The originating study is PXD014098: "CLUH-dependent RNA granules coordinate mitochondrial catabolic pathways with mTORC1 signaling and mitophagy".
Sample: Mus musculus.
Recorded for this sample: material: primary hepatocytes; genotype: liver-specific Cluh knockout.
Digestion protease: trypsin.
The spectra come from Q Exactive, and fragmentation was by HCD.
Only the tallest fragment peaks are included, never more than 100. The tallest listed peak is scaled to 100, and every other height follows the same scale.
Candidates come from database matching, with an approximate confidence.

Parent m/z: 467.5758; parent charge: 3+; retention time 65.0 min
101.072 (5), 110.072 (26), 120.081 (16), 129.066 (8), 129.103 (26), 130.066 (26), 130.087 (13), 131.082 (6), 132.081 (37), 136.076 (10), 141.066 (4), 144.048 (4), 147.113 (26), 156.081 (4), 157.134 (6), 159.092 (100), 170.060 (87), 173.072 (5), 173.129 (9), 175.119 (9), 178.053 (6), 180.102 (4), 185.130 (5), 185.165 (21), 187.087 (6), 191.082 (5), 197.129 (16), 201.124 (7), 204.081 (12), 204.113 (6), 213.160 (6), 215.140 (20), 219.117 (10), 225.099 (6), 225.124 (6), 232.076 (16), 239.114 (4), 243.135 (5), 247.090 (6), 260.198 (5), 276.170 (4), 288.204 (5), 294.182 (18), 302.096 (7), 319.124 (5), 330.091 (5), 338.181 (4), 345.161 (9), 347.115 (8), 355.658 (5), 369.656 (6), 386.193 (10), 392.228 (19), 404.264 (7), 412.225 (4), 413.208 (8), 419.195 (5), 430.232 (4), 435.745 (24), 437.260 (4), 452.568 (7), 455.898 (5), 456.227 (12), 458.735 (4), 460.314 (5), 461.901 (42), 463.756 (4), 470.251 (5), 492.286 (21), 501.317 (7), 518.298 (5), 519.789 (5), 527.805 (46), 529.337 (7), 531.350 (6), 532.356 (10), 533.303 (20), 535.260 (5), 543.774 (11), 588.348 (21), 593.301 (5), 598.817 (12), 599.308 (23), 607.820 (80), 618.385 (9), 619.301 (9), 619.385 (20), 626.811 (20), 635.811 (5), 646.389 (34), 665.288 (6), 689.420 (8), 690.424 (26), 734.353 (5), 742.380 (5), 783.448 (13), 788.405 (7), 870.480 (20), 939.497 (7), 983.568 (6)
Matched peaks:
y1 +K 147.113
y3 +RT 404.264
y4 +E 533.303
y5 +L 646.389
y6 +H 783.448
y6++ 392.228
y7 +S 870.480
y7++ 435.745
y8 +L 983.568
y8++ 492.286
y9++ +A 527.805
y10++ +C[Carbamidomethyl] 607.820
b2 +WC[Carbamidomethyl] 347.115
y1-H2O 129.103
y1-NH3 130.087
y10-H2O++ 598.817
y10-NH3++ 599.308
a2 319.124
p-NH3+++ 461.901
internal AL-CO 157.134
internal LS-CO 173.129
internal AL 185.130
internal LS 201.124
internal C[Carbamidomethyl]A-CO 204.081
internal LE-CO 215.140
internal SH 225.099
internal LE-H2O 225.124
internal C[Carbamidomethyl]A 232.076
internal LE 243.135
internal LSH 338.181
internal C[Carbamidomethyl]AL 345.161
immonium H 110.072
immonium W 159.092
Likeliest peptide: WC[Carbamidomethyl]ALSHLERTK
ID confidence: 99%
Other contenders: nothing close
PTMs: carbamidomethylation on C2; Formula: C61H97N19O17S; Calculated monoisotopic mass: 1399.7031 Da; Matched intensity: 51%; Bond coverage: 9 of 10; Observed mass: 1399.706 Da